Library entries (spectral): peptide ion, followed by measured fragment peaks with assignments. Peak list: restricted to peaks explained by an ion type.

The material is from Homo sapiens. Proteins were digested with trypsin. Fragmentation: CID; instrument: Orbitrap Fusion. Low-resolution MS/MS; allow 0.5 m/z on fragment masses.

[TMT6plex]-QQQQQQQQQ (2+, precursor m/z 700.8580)
257.1 28 y2-H2O
275.1 28 y2
358.2 17 b1
385.3 21 y3-H2O
386.2 23 y3-NH3
403.2 24 y3
486.4 23 b2
531.3 31 y4
614.4 39 b3
615.4 10 b3 isotope
659.4 31 y5
692.2 55 p-H2O^2
742.4 53 b4
743.4 15 b4 isotope
787.4 22 y6
870.5 79 b5
871.5 31 b5 isotope
915.5 14 y7
998.6 100 b6
999.5 36 b6 isotope
1043.5 12 y8
1126.6 95 b7
1127.6 34 b7 isotope
1254.6 27 b8
1255.7 16 b8 isotope
Reliability: secure

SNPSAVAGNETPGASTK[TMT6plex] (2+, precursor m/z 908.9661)
376.3 5 y1
439.2 5 b5-H2O
477.4 6 y2
538.3 8 b6-H2O
556.3 10 b6
564.4 17 y3
609.3 5 b7-H2O
610.4 8 b7-NH3
627.4 9 b7
684.4 5 b8
789.6 100 y6
790.5 41 y6 isotope
798.4 5 b9
799.7 13 y15-H2O^2
808.8 92 y15^2
890.6 38 y7
900.3 14 p-H2O^2
927.4 15 b10
928.4 6 b10 isotope
1010.5 9 b11-H2O
1011.5 24 b11-NH3
1012.5 11 b11-NH3 isotope
1019.6 13 y8
1020.6 6 y8 isotope
1028.5 35 b11
1029.4 20 b11 isotope
1133.7 9 y9
1134.7 7 y9 isotope
1190.7 35 y10
1191.6 22 y10 isotope
1253.7 7 b14
1261.7 34 y11
1262.7 24 y11 isotope
1360.7 10 y12
1361.7 8 y12 isotope
Reliability: secure